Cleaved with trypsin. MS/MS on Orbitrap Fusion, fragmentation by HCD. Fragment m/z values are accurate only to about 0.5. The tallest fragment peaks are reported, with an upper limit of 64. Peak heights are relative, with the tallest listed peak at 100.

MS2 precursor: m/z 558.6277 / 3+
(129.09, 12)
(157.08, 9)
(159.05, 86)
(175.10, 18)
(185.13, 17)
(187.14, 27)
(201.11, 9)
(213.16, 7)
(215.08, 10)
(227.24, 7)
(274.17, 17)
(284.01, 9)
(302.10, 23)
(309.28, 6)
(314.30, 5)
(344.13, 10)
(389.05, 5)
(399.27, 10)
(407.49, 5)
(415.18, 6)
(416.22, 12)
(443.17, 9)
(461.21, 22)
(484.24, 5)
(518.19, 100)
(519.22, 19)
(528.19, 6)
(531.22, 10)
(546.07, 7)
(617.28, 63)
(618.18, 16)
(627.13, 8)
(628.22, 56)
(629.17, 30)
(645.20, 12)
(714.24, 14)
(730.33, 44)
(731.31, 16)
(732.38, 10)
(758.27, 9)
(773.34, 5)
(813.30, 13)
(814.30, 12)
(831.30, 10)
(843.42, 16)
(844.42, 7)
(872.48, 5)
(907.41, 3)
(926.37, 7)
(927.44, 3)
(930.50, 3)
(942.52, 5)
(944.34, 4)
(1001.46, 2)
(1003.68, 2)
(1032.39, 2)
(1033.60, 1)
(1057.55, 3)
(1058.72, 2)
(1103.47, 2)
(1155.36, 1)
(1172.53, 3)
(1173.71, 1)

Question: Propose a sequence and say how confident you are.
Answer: SVSDIDDVILVGGQTR (confidence 99%)

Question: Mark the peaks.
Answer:
157.08 y1-H2O
159.05 a2
175.10 y1
187.14 b2
274.17 b3
389.05 b4
416.22 b8++
443.17 y4-H2O
461.21 y4
484.24 b5-H2O
518.19 y5
519.22 y5 M+1
617.28 y6 or b6
714.24 b7-H2O
730.33 y7
731.31 y7 M+1
813.30 b8-H2O
831.30 b8
843.42 y8
844.42 y8 M+1
926.37 b9-H2O
927.44 b9-H2O M+1
942.52 y9
944.34 b9
1172.53 y11
1173.71 y11 M+1

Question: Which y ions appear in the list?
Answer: y1, y4, y5, y7, y8, y9 and y11.

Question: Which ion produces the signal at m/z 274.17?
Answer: The ion at m/z 274.17 is b3, corresponding to the first 3 residues (SVS), charge 1+.

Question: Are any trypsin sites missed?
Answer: It has none.

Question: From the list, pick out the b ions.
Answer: b2, b3, b4, b8 and b9.